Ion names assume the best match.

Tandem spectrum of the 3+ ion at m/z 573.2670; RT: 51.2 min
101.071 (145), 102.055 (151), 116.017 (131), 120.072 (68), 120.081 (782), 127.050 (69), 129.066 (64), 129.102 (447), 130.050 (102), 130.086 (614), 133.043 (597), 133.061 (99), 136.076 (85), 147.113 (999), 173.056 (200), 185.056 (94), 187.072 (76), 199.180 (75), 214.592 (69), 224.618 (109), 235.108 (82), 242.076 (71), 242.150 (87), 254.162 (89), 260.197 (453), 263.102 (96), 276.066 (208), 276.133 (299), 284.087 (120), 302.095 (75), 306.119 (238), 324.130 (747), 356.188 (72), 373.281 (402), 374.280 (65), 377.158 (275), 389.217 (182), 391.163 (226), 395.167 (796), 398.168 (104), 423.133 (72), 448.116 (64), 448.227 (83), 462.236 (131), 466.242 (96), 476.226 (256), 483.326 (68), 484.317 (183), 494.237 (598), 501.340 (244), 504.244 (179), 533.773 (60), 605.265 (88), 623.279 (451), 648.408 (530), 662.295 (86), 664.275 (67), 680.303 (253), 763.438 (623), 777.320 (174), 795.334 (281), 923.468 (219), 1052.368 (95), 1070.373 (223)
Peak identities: 147.113 (y1 +K); 260.197 (y2 +L); 373.281 (y3 +L); 501.340 (y4 +Q); 648.408 (y5 +F); 763.438 (y6 +D); 923.468 (y7 +C(+57.02)); 462.236 (y7^2); 324.130 (b2 +EH(+57.02)); 395.167 (b3 +A); 494.237 (b4 +V); 623.279 (b5 +E); 680.303 (b6 +G); 795.334 (b7 +D); 398.168 (b7^2); 129.102 (y1-H2O); 130.086 (y1-NH3); 483.326 (y4-H2O); 484.317 (y4-NH3); 306.119 (b2-H2O); 377.158 (b3-H2O); 476.226 (b4-H2O); 605.265 (b5-H2O); 662.295 (b6-H2O); 777.320 (b7-H2O); 1052.368 (b9-H2O); 102.055 (a1); 466.242 (a4); 173.056 (internal GD); 187.072 (internal EG); 235.108 (internal DF-CO); 242.150 (internal QL); 263.102 (internal DF); 276.066 (internal DC(+57.02)); 276.133 (internal FQ); 389.217 (internal FQL); 391.163 (internal DFQ); 423.133 (internal C(+57.02)DF); 448.116 (internal GDC(+57.02)D); 504.244 (internal DFQL); 101.071 (Q immonium); 120.081 (F immonium); 133.043 (C(cam) immonium)
Top hit: EH(+57.02)AVEGDC(+57.02)DFQLLK
Certainty: toss-up
Not ruled out: (+57.02)-EHAVEGDC(+57.02)DFQLLK, long shot; E(+57.02)HAVEGDC(+57.02)DFQLLK, long shot
These differ only in where the modification sits.
Protein: Alpha-2-HS-glycoprotein (AHSG, P02765); Position in protein: 107-120; Taxon: Homo sapiens

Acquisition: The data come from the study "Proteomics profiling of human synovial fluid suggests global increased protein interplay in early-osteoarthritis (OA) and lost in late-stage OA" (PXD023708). Organism(s): Homo sapiens. Sample conditions: material: synovial fluid; clinical group: knee osteoarthritis. Enzyme used for proteolysis: trypsin. Instrument used: Q Exactive HF-X. Fragmentation used: HCD.